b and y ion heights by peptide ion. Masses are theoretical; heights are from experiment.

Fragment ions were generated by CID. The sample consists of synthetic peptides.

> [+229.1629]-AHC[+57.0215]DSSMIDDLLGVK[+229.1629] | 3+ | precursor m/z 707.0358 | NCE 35
    794.37 <1000> <b12++>
    822.88 <680> <b13++>
    532.37 <640> <y3>
    737.83 <610> <b11++>
    872.42 <480> <b14++>
    376.28 <260> <y1>
    681.29 <230> <b10++>
    645.45 <180> <y4>
    475.34 <170> <y2>
    873.56 <160> <y6>
    616.86 <100> <y9++>
    623.77 <70> <b9++>
    509.72 <30> <b7++>
    566.26 <30> <b8++>
    758.53 <30> <y5>
    988.59 <30> <y7>
    909.95 <20> <y14++>
    444.20 <10> <b6++>

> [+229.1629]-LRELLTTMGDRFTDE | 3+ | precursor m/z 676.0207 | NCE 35
    839.35 <1000> <y7>
    594.35 <800> <b8++>
    667.30 <700> <y5>
    680.38 <700> <b10++>
    528.83 <600> <b7++>
    970.39 <600> <y8>
    478.31 <500> <b6++>
    314.70 <400> <b3++>
    427.79 <300> <b5++>
    622.87 <300> <b9++>
    643.29 <300> <y11++>
    842.40 <300> <y14++>
    854.57 <300> <b5>
    1071.44 <300> <y9>
    371.24 <200> <b4++>
    511.20 <200> <y4>
    628.40 <200> <b3>
    782.33 <200> <y6>
    940.00 <200> <b14++>
    1172.49 <200> <y10>
    485.70 <100> <y8++>
    586.75 <100> <y10++>
    741.48 <100> <b4>
    758.43 <100> <b11++>
    882.49 <100> <b13++>
    1056.66 <100> <b7>

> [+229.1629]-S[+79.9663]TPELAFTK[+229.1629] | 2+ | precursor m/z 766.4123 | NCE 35
    1034.61 <1000> <y7>
    695.43 <630> <y4>
    1135.66 <440> <y8>
    624.39 <360> <y3>
    477.32 <270> <y2>
    376.28 <220> <y1>
    808.51 <190> <y5>
    908.43 <180> <b6>
    397.17 <170> <b1>
    724.31 <160> <b4>
    837.40 <120> <b5>
    1055.50 <100> <b7>
    498.22 <60> <b2>
    1156.55 <60> <b8>
    937.56 <40> <y6>
    595.27 <30> <b3>
    568.33 <20> <y8++>

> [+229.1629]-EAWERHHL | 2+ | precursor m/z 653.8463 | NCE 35
    588.30 <1000> <b7++>
    519.77 <240> <b6++>
    562.32 <230> <y4>
    901.47 <230> <b5>
    948.48 <220> <y7>
    745.37 <210> <b4>
    406.22 <150> <y3>
    269.16 <120> <y2>
    359.21 <120> <b1>
    451.24 <120> <b5++>
    1038.53 <110> <b6>
    877.44 <100> <y6>
    616.33 <90> <b3>
    430.25 <60> <b2>
    346.19 <50> <y5++>
    691.36 <50> <y5>
    474.74 <30> <y7++>

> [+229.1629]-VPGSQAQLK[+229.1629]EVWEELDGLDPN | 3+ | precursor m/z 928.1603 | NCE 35
    1219.67 <1000> <b18++>
    1277.18 <660> <b19++>
    1077.10 <100> <b15++>
    345.14 <90> <y3>
    1134.62 <90> <b16++>
    798.48 <50> <b11++>
    891.52 <50> <b12++>
    1227.62 <30> <y20++>
    684.42 <20> <b9++>
    956.04 <20> <b13++>
    1020.56 <20> <b14++>
    1163.13 <20> <b17++>
    630.27 <10> <y6>
    897.50 <10> <b7>

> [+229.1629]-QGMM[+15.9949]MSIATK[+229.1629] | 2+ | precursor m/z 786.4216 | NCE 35
    376.28 <1000> <y1>
    548.36 <523> <y3>
    748.48 <477> <y5>
    1214.61 <477> <y9>
    1196.57 <455> <b9>
    661.44 <432> <y4>
    358.23 <409> <b1>
    477.32 <409> <y2>
    546.29 <364> <b3>
    415.25 <318> <b2>
    1095.52 <273> <b8>
    1024.48 <250> <b7>
    1026.55 <250> <y7>
    693.33 <227> <b4>
    911.40 <205> <b6>
    1157.59 <205> <y8>
    824.37 <182> <b5>
    879.52 <91> <y6>
    607.81 <68> <y9++>
    513.78 <23> <y7++>

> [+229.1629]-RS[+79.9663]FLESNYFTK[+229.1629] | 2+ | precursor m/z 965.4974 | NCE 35
    777.86 <1000> <b10++>
    901.50 <630> <y5>
    988.53 <320> <y6>
    942.46 <300> <b5>
    376.28 <210> <y1>
    787.46 <150> <y4>
    572.27 <140> <b7++>
    1377.73 <140> <y9>
    386.27 <120> <b1>
    624.39 <110> <y3>
    813.42 <110> <b4>
    477.32 <100> <y2>
    1117.57 <80> <y7>
    1230.66 <80> <y8>
    1453.67 <50> <b9>
    1143.54 <30> <b7>
    1306.60 <30> <b8>
    1544.72 <30> <y10>
    1554.72 <30> <b10>
    559.29 <20> <y7++>
    653.81 <20> <b8++>
    700.34 <20> <b3>
    727.34 <20> <b9++>
    1029.50 <20> <b6>
    772.87 <10> <y10++>

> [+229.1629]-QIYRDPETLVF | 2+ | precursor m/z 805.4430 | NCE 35
    722.90 <1000> <b10++>
    673.37 <650> <b9++>
    905.50 <220> <b5>
    616.83 <150> <b8++>
    608.33 <120> <y5>
    453.26 <100> <b5++>
    566.30 <70> <b7++>
    705.38 <60> <y6>
    790.48 <60> <b4>
    1345.73 <50> <b9>
    358.23 <40> <b1>
    471.31 <40> <b2>
    1139.57 <40> <y9>
    1252.66 <40> <y10>
    634.38 <30> <b3>
    626.83 <20> <y10++>
    976.51 <20> <y8>
    1131.60 <20> <b7>
    1232.65 <20> <b8>